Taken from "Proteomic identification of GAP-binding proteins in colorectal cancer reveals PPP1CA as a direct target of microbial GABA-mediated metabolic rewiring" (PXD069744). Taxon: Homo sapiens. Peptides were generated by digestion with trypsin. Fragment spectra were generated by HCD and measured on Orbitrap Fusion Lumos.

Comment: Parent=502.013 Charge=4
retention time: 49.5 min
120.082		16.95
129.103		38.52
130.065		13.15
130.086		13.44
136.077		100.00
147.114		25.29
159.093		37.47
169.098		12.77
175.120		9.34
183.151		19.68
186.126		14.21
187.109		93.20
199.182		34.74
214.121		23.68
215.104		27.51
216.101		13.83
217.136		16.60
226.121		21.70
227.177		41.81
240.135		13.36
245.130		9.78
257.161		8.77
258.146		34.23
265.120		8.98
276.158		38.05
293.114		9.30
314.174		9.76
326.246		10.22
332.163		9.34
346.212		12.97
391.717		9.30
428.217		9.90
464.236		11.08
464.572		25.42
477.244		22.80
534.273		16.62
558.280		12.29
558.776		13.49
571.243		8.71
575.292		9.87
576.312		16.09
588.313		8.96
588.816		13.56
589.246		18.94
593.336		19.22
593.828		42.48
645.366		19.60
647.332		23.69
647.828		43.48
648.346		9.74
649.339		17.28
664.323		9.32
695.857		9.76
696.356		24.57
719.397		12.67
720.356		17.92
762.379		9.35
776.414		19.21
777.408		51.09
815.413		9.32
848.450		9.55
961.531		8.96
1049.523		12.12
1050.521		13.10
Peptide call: DVVNVYEPQLQ[Deamidated]HHVAQK (strong)
Calculated mass: 2004.0065 Da
Cleavages seen: 9 of 16
Organism: Homo sapiens
Residues the ladder does not order: D1-V2, V5-E7, P8-Q9, H12-V14, A15-Q16
Interpreted peaks: y1-H2O = 129.10, y1-NH3 = 130.09, Y immonium = 136.08, y1 = 147.11, a2 = 187.11, b2 = 215.10, y2-H2O = 257.16, y2-NH3 = 258.15, b3 = 314.17, y3 = 346.21, b4 = 428.22, y10++ = 593.83, y11-H2O++ = 649.34, y6 = 719.40, y7 = 848.45, y8 = 961.53